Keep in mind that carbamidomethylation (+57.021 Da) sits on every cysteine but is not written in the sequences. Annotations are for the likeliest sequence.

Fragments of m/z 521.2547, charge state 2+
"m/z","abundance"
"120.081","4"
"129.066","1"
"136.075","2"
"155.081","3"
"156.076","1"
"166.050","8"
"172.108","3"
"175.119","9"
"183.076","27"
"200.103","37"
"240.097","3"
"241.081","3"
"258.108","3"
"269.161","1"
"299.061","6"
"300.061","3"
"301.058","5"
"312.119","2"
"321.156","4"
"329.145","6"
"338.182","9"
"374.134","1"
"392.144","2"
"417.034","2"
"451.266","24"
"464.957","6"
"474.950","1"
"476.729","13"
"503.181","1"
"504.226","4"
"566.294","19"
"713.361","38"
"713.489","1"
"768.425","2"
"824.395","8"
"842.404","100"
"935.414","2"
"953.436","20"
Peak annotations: {"y6": 842.404, "y5": 713.361, "b2": 200.103, "b2-17": 183.076, "y3": 451.266, "y7-17": 953.436, "y4": 566.294, "y7-18(2+)": 476.729, "y1": 175.119, "y2": 338.182, "y6-18": 824.395, "b3": 329.145, "y2-17": 321.156, "immonium F": 120.081, "a2": 172.108, "internal QE-18": 240.097, "internal QE": 258.108, "b3-17": 312.119, "immonium Y": 136.075, "internal EFD": 392.144, "internal EFD-18": 374.134}
Suggested sequence: AQEFDIYR [99%]
Modified residues: none
Calculated mass: 1040.4927 Da
Mass error: +2.1 ppm
Intensity explained: 87%
Backbone bonds with an ion: 6 of 7
Precursor neutral mass: 1040.495 Da

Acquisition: Sample species: Homo sapiens. Note that fragmentation was by HCD.